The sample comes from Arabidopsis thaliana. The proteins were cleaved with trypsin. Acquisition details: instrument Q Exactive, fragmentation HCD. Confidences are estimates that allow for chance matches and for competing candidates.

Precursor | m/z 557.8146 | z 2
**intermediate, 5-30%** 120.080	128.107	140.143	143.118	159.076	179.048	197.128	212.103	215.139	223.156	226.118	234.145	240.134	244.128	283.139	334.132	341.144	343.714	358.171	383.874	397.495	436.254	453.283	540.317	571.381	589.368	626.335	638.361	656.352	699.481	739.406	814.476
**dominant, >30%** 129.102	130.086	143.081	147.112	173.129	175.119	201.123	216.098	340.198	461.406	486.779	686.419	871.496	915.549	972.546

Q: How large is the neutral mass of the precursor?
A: First m/z − 1.00728, then × 2: 1113.615 Da.

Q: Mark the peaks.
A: y1 = 147.112; y2 = 234.145; y5 = 589.368; y6 = 686.419; y6^2 = 343.714; y8 = 814.476; y9 = 871.496; y9^2 = 436.254; y10 = 972.546; y10^2 = 486.779; b1 = 143.081; b2 = 244.128; b4 = 358.171; y1-18 = 129.102; y1-17 = 130.086; b2-18 = 226.118; b3-18 = 283.139; int TG = 159.076; int LS-28 = 173.129; int LS = 201.123; int PN = 212.103; int TGG = 216.098; int PNK = 340.198; int PNKL = 453.283; int PNKLS = 540.317

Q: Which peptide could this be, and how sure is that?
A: (+43.01)-VTGGAPNKLSK (0.90)

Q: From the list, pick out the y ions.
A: y1, y2, y5, y6, y8, y9 and y10.

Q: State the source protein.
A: Large ribosomal subunit protein uL29x (RPL35C, Q9M3D2), residues 36 to 46 (shared; other genes: 9).

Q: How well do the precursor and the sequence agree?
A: Since the calculated m/z is 557.8144, the error works out to +0.4 ppm.